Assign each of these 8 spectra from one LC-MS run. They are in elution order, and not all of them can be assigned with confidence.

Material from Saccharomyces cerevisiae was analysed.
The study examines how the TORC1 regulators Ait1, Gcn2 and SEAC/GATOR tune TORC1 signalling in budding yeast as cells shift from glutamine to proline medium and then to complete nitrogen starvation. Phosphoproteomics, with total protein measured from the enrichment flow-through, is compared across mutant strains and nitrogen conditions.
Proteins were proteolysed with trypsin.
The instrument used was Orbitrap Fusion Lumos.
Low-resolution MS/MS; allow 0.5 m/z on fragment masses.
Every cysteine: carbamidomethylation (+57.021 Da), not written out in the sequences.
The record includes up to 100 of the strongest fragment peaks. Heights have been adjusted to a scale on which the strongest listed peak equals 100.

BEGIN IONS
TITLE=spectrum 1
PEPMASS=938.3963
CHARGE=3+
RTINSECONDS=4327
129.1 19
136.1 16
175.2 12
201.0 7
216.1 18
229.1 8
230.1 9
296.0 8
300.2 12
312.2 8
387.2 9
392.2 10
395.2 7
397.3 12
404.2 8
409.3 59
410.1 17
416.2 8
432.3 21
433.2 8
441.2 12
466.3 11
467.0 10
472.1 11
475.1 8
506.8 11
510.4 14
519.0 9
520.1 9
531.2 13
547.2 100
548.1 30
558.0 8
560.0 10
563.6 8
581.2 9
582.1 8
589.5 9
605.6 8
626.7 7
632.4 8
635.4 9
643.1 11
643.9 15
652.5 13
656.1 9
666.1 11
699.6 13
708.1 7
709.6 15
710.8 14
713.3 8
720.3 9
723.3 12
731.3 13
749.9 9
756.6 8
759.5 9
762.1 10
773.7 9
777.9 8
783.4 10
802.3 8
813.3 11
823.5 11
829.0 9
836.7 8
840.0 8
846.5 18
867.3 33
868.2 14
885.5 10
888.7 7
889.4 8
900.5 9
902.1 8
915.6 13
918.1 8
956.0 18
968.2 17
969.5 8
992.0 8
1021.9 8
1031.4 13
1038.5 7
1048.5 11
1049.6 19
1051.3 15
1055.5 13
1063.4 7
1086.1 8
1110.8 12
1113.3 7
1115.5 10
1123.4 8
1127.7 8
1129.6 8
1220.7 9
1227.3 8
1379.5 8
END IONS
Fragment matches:
m/z 175.2: y1 +R
m/z 312.2: y2 +H
m/z 409.3: y3 +P
m/z 510.4: y4 +T
m/z 652.5: y6 +AA
m/z 709.6: y7 +G
m/z 867.3: y9 +GT
m/z 475.1: y14 3+
m/z 432.3: b3 +RFQ
m/z 547.2: b4 +D
m/z 731.3: b6 +PS
m/z 846.5: b7 +D
m/z 1048.5: b9 +SD
m/z 392.2: y3-NH3
m/z 635.4: y6-NH3
m/z 605.6: y13-H3PO4 2+
m/z 713.3: b6-H2O
m/z 1031.4: b9-NH3
m/z 129.1: a1
m/z 581.2: y5 or b10 2+
m/z 410.1: y3 M+1
m/z 433.2: b3 M+1
m/z 548.1: b4 M+1
m/z 868.2: y9 M+1
Candidate: RFQDPSDSDLNDDGDS(ph)TGTGAATPHR selected as M+1
Estimated probability: 65%
Could also be: RFQDPSDS(ph)DLNDDGDSTGTGAATPHR selected as M+1 30%
Protein's organism: Saccharomyces cerevisiae

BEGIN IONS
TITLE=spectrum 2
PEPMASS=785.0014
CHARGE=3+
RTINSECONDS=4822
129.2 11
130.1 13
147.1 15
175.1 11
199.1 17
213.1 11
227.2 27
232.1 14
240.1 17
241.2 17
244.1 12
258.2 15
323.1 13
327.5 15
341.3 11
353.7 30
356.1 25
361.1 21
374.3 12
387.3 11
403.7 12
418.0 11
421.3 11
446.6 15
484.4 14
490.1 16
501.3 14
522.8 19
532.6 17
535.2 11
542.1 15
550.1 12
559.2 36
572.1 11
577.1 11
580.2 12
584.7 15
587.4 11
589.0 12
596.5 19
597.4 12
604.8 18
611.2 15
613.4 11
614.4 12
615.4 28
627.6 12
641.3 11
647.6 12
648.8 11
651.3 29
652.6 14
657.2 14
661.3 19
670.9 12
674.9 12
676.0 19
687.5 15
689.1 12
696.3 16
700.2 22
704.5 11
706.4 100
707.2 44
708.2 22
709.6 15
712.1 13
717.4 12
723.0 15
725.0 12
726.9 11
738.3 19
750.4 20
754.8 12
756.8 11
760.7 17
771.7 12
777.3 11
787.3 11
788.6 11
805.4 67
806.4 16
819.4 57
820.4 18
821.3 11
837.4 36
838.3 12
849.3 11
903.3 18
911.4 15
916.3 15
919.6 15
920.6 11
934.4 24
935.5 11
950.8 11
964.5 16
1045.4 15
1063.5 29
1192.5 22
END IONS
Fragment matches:
m/z 175.1: y1 +R
m/z 232.1: y2 +G
m/z 361.1: y3 +E
m/z 657.2: y5 +S(ph)E
m/z 903.3: y7 +VF
m/z 750.4: b7
m/z 1063.5: b10 +SPE
m/z 1192.5: b11 +E
m/z 559.2: y5-H3PO4
m/z 706.4: y6-H3PO4
m/z 805.4: y7-H3PO4
m/z 819.4: b8-H2O
m/z 837.4: b8 or y14 2+
m/z 934.4: b9 or y8-H3PO4
m/z 707.2: y6-H3PO4 M+1
m/z 806.4: y7-H3PO4 M+1
m/z 820.4: b8-H2O M+1
Candidate: VPSHEEASPEEQEVFS(ph)EEGR selected as M+1
Estimated probability: 99%
Could also be: n/a
Mods: phosphorylation on S16 | Protein's organism: Saccharomyces cerevisiae

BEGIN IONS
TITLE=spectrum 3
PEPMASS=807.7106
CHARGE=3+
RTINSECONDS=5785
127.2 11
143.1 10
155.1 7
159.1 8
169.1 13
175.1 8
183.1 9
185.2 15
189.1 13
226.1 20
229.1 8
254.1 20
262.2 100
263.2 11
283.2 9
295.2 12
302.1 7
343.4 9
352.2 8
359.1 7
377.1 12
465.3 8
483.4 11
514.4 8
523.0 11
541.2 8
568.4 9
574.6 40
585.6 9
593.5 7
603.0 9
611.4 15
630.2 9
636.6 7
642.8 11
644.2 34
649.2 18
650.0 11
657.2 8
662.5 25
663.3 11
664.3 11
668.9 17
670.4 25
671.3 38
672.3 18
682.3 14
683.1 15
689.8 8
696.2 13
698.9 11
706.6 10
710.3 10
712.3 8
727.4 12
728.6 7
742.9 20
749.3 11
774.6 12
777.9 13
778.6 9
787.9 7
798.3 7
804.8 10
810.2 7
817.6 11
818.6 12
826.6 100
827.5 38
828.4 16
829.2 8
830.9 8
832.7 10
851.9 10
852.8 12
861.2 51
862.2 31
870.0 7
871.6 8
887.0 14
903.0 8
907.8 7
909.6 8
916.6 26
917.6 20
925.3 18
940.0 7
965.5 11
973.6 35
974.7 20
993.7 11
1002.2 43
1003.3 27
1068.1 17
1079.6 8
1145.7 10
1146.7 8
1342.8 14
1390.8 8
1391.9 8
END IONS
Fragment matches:
m/z 175.1: y1 +R
m/z 262.2: y2 +S
m/z 514.4: y4 +HD
m/z 670.4: y5 +R
m/z 642.8: y10 2+
m/z 727.4: y12 2+ +LG
m/z 777.9: y13 2+ +T
m/z 826.6: y14 2+ +P
m/z 189.1: b2 +ST
m/z 861.2: y15-H3PO4 2+
m/z 574.6: y15-H3PO4 3+
m/z 1002.2: y18-H3PO4 2+
m/z 712.3: y19-H3PO4 3+
m/z 302.1: b3-H2O
m/z 377.1: b4 or y3
m/z 671.3: y11 2+ or b7-H3PO4
m/z 973.6: b18-H3PO4 2+ or y17-H3PO4 2+
Candidate: STMGPQS(ph)PTLGILEEERHDSR selected as M+1
Estimated probability: 80%
Could also be: S(ph)TMGPQSPTLGILEEERHDSR selected as M+1 5%; ST(ph)MGPQSPTLGILEEERHDSR selected as M+1 5%
Protein's organism: Saccharomyces cerevisiae

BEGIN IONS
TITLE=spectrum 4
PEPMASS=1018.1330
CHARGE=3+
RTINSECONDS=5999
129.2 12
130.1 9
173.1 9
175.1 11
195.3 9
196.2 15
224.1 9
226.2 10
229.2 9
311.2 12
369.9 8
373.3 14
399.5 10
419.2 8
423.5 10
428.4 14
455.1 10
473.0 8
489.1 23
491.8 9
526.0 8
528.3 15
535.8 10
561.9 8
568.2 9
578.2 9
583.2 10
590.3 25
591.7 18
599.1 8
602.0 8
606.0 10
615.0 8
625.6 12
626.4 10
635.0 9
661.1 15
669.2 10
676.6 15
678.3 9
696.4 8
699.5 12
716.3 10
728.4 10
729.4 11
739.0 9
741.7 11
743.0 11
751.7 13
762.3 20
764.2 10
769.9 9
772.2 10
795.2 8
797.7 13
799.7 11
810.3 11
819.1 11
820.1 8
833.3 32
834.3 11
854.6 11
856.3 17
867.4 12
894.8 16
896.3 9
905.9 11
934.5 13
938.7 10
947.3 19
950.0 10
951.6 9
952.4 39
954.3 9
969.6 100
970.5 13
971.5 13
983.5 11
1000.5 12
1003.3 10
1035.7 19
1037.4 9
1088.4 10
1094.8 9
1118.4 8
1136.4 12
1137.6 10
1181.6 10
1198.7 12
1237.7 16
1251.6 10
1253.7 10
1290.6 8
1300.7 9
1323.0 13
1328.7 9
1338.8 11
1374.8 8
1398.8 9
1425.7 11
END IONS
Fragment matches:
m/z 489.1: y4
m/z 590.3: y5 +T
m/z 762.3: y7 +TA
m/z 833.3: y8 +A
m/z 934.5: y9 +T
m/z 1251.6: y12 +DTT
m/z 1425.7: y14 +SS
m/z 769.9: y15 2+ +L
m/z 969.6: y27 3+
m/z 311.2: b4-H3PO4
m/z 696.4: b8-H3PO4
m/z 1181.6: b12-H3PO4
m/z 1136.4: y11 or b22-H2O 2+
m/z 834.3: y8 M+1
Candidate: GSPS(ph)PSSNRDTLFSLSSDTTTATATNNNK selected as M+1
Estimated probability: 45%
Could also be: GS(ph)PSPSSNRDTLFSLSSDTTTATATNNNK selected as M+1 20%; GSPSPS(ph)SNRDTLFSLSSDTTTATATNNNK selected as M+1 10%; GSPSPSS(ph)NRDTLFSLSSDTTTATATNNNK selected as M+1 10%
Protein's organism: Saccharomyces cerevisiae

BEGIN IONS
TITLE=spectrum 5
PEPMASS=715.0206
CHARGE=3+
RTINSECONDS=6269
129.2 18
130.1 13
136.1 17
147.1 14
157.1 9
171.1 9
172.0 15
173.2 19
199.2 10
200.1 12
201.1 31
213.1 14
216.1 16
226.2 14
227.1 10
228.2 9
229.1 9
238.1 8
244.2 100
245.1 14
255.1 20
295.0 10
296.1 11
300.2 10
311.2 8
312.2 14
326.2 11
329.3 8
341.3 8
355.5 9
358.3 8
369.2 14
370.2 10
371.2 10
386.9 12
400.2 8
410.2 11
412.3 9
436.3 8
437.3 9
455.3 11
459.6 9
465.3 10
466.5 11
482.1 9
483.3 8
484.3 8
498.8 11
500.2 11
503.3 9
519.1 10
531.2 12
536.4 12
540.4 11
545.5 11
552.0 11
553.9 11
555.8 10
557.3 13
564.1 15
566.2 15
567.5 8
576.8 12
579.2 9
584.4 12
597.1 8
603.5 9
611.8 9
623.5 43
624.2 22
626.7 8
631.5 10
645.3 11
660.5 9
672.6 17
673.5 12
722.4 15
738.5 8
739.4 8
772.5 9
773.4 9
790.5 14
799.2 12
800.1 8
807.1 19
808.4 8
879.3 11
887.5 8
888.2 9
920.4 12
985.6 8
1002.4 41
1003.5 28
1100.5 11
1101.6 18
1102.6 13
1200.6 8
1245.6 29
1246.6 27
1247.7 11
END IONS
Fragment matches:
m/z 147.1: y1 +K
m/z 244.2: y2 +P
m/z 738.5: y6
m/z 172.0: b2 +NG
m/z 500.2: b5 +TNI
m/z 400.2: b8 2+ +TVV
m/z 129.2: y1-H2O
m/z 226.2: y2-H2O
m/z 341.3: y3-H2O
m/z 920.4: y8-H3PO4
m/z 369.2: b4-H2O
m/z 623.5: y11-H3PO4 2+ or y10 2+
Candidate: NGTNITVVPDIIS(ph)HNQDPK selected as M+1
Estimated probability: 95%
Could also be: n/a
Mods: phosphorylation on S13 | Protein's organism: Saccharomyces cerevisiae

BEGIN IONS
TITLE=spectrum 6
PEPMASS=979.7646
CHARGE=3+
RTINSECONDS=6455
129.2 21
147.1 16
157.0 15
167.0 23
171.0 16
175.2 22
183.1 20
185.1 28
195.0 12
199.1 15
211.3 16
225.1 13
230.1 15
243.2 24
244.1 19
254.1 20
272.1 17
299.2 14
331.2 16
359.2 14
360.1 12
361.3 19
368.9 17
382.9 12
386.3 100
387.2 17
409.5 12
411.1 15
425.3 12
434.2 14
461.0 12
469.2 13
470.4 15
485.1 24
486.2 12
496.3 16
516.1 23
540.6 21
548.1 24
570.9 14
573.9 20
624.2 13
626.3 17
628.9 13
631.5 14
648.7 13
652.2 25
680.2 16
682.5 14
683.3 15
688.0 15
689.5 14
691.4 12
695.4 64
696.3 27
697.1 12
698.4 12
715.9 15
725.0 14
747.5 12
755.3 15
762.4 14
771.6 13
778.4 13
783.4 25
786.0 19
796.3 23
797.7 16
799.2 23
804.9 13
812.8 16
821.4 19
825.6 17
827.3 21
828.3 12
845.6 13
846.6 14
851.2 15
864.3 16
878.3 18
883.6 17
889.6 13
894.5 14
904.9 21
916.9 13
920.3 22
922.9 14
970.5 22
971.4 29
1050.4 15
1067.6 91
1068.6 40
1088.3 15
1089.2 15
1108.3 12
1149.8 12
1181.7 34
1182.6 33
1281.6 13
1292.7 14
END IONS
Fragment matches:
m/z 175.2: y1 +R
m/z 386.3: y3 +PN
m/z 485.1: y4 +V
m/z 695.4: y6 +PI
m/z 796.3: y7 +T
m/z 883.6: y8 +S
m/z 970.5: y9 +S
m/z 1067.6: y10 +P
m/z 1181.7: y11 +N
m/z 762.4: y14 2+ +DVQ
m/z 361.3: b4
m/z 878.3: b15 2+
m/z 1292.7: y12-NH3
m/z 185.1: b2-H2O
m/z 715.9: b13-H3PO4 2+
m/z 272.1: b3-H2O or y2-NH3
m/z 387.2: y3 M+1
m/z 696.3: y6 M+1
m/z 1068.6: y10 M+1
Candidate: TTSAAEYS(ph)DDYEDVQNPSSTPIVPNR selected as M+1
Estimated probability: 35%
Could also be: TTS(ph)AAEYSDDYEDVQNPSSTPIVPNR selected as M+1 15%; T(ph)TSAAEYSDDYEDVQNPSSTPIVPNR selected as M+1 15%; TTSAAEY(ph)SDDYEDVQNPSSTPIVPNR selected as M+1 15%

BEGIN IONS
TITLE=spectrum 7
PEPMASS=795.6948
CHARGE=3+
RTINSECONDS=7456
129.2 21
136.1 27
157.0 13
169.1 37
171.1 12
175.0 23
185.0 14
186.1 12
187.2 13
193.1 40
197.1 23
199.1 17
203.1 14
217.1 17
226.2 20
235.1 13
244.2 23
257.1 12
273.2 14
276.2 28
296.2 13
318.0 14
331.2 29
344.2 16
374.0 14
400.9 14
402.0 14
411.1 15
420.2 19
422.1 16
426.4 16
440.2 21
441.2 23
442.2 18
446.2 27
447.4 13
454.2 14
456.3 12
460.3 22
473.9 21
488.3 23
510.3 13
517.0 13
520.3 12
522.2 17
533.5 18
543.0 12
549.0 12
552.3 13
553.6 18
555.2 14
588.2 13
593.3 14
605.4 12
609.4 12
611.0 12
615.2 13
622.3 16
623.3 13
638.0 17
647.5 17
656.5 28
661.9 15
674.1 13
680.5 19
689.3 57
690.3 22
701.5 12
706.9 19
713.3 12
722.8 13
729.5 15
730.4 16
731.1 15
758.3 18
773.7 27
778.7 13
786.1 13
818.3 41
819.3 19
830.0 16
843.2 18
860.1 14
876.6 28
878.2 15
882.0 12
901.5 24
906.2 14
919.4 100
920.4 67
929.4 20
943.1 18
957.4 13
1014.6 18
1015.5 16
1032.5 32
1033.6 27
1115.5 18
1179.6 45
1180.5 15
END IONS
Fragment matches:
m/z 276.2: y2 +TR
m/z 446.2: y4 +VA
m/z 689.3: y5 +Y(ph)
m/z 818.3: y6 +E
m/z 919.4: y7 +T
m/z 1032.5: y8 +L
m/z 1179.6: y9 +F
m/z 203.1: b2-H2O
m/z 193.1: a2
m/z 136.1: Y immonium
m/z 690.3: y5 M+1
m/z 819.3: y6 M+1
m/z 920.4: y7 M+1
m/z 1180.5: y9 M+1
Candidate: GYSENPVENSQFLTEY(ph)VATR selected as M+1
Estimated probability: 98%
Could also be: n/a
Mods: phosphorylation on Y16 | Protein's organism: Saccharomyces cerevisiae

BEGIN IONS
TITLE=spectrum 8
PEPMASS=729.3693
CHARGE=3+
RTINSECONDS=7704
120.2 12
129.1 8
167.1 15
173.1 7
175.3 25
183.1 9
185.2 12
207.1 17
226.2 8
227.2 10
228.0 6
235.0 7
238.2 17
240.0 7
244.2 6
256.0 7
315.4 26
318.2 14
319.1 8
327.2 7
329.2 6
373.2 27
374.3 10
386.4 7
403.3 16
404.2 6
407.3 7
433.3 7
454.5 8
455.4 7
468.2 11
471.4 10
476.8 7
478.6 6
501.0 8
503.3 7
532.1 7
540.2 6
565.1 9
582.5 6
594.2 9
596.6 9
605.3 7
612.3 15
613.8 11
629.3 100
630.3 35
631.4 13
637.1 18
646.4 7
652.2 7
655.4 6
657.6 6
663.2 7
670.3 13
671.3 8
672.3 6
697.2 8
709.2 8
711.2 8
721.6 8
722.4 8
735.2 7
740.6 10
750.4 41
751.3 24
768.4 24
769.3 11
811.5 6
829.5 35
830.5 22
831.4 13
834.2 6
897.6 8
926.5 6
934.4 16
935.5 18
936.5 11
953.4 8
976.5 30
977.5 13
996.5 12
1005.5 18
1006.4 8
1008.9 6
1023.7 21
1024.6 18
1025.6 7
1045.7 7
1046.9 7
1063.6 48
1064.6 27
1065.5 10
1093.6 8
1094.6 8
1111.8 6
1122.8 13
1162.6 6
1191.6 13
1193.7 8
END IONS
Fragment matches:
m/z 175.3: y1 +R
m/z 403.3: y3 +VE
m/z 629.3: y5 +PE
m/z 315.4: y5 2+
m/z 829.5: y7 +TV
m/z 976.5: y8 +F
m/z 1063.6: y9 +S
m/z 1162.6: y10 +V
m/z 655.4: b5
m/z 768.4: b6 +L
m/z 433.3: b7 2+ +P
m/z 476.8: b8 2+ +S
m/z 605.3: b11 2+ +AVS
m/z 612.3: y5-NH3
m/z 811.5: y7-H2O
m/z 373.2: b3-H3PO4
m/z 750.4: b6-H2O
m/z 934.4: b8-H2O
m/z 1005.5: b9-H2O
m/z 503.3: b9-H2O 2+
m/z 1191.6: b11-H2O
m/z 129.1: a1
m/z 120.2: F immonium
m/z 374.3: b3-H3PO4 M+1
m/z 630.3: y5 M+1
m/z 769.3: b6 M+1
m/z 830.5: y7 M+1
m/z 977.5: y8 M+1
m/z 1006.4: b9-H2O M+1
m/z 1064.6: y9 M+1
Candidate: RFS(ph)PSLPSAVSFTVPEVER selected as M+1
Estimated probability: 95%
Could also be: n/a
Mods: phosphorylation on S3 | Protein's organism: Saccharomyces cerevisiae